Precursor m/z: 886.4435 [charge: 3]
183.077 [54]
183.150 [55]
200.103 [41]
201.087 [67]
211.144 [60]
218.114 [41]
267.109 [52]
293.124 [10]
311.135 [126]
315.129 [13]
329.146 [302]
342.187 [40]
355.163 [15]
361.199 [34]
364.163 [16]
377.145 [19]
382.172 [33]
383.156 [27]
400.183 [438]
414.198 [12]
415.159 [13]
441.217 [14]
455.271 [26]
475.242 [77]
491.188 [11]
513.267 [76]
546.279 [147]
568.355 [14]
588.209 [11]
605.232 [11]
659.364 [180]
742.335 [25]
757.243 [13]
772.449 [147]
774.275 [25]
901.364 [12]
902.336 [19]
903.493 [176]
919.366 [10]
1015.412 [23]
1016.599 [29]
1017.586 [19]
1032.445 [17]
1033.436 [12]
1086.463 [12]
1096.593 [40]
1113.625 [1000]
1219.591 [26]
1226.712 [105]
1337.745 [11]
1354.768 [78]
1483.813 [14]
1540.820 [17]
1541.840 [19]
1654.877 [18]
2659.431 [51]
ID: [Formyl]-TAQAINDFNNGEQLPLMILANWR, high, 85%; else T[Formyl]AQAINDFNNGEQLPLMILANWR, very low, 5%
These differ only in where the modification sits.
Modified residues: formylation on the N-terminus
Molecular formula: C117H181N33O36S
Calculated monoisotopic mass: 2656.3068 Da
Bonds covered: 17 of 22
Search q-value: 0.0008
Neutral mass: 2656.309 Da
Order not fixed by the main ion series: T1-A2, N6-D7, F8-N9, P15-L16, W22-R23
Fragment ions, taking the likeliest candidate: 183.077 (b2-H2O), 183.150 (int. LP-CO), 200.103 (int. AQ), 201.087 (b2), 211.144 (int. LP), 311.135 (b3-H2O), 315.129 (int. GEQ), 329.146 (b3), 342.187 (int. PLM), 361.199 (y2), 377.145 (int. NDF), 382.172 (b4-H2O), 383.156 (b4-NH3), 400.183 (b4), 414.198 (int. AIND), 415.159 (int. NNGE), 455.271 (int. LPLM), 475.242 (y3), 491.188 (int. NDFN), 513.267 (b5), 546.279 (y4), 568.355 (int. PLMIL), 659.364 (y5), 742.335 (b7), 772.449 (y6), 903.493 (y7), 1096.593 (y9-NH3), 1113.625 (y9), 1226.712 (y10), 1337.745 (y11-NH3), 1354.768 (y11), 1483.813 (y12), 1540.820 (y13), 1654.877 (y14)

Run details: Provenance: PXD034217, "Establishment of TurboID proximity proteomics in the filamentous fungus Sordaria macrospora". Organism: Sordaria macrospora. The proteins underwent trypsin digestion. Instrument for these spectra: Q Exactive HF. Fragment peaks have been charge-reduced to 1+ wherever their charge could be determined.